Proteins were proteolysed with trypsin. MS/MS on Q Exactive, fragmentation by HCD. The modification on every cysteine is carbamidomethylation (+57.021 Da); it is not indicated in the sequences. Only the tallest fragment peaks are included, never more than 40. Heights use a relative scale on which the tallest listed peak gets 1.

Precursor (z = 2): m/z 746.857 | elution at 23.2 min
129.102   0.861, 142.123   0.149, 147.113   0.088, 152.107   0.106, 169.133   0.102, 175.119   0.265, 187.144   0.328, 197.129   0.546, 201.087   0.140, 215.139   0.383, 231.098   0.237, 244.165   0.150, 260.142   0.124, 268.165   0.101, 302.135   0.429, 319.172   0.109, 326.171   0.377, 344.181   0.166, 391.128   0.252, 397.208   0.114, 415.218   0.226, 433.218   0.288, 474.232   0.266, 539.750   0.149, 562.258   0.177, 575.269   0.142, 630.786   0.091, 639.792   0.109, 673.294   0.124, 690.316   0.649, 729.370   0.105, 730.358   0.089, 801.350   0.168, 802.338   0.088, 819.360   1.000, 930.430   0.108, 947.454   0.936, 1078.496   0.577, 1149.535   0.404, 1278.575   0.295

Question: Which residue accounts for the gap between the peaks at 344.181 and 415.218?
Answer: The spacing comes out at 71.037. That corresponds to alanine (A), residue mass 71.037.

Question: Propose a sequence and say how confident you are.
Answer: LTEAMKEQENGSR
Confidence in the match: confident, 99%
Next best: none close

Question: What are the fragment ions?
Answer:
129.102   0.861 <unknown>, 142.123   0.149 <unknown>, 147.113   0.088 <unknown>, 152.107   0.106 <unknown>, 169.133   0.102 <unknown>, 175.119   0.265 <y1>, 187.144   0.328 <a2>, 197.129   0.546 <b2-H2O>, 201.087   0.140 <int EA>, 215.139   0.383 <b2>, 231.098   0.237 <int TE>, 244.165   0.150 <unknown>, 260.142   0.124 <int MK>, 268.165   0.101 <unknown>, 302.135   0.429 <int TEA>, 319.172   0.109 <y3>, 326.171   0.377 <b3-H2O>, 344.181   0.166 <b3>, 391.128   0.252 <unknown>, 397.208   0.114 <b4-H2O>, 415.218   0.226 <b4>, 433.218   0.288 <y4>, 474.232   0.266 <y8^2>, 539.750   0.149 <y9^2>, 562.258   0.177 <y5>, 575.269   0.142 <y10^2>, 630.786   0.091 <y11-H2O^2>, 639.792   0.109 <y11^2>, 673.294   0.124 <y6-NH3>, 690.316   0.649 <y6>, 729.370   0.105 <unknown>, 730.358   0.089 <unknown>, 801.350   0.168 <y7-H2O>, 802.338   0.088 <y7-NH3>, 819.360   1.000 <y7>, 930.430   0.108 <y8-NH3>, 947.454   0.936 <y8>, 1078.496   0.577 <y9>, 1149.535   0.404 <y10>, 1278.575   0.295 <y11>

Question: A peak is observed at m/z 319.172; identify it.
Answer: m/z 319.172 is y3: the last 3 residues (GSR), charge 1+.

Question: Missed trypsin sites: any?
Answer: 1: after K6.

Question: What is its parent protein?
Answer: Methyl-accepting chemotaxis protein (TDE_2783, Q73IZ4), residues 605 to 617.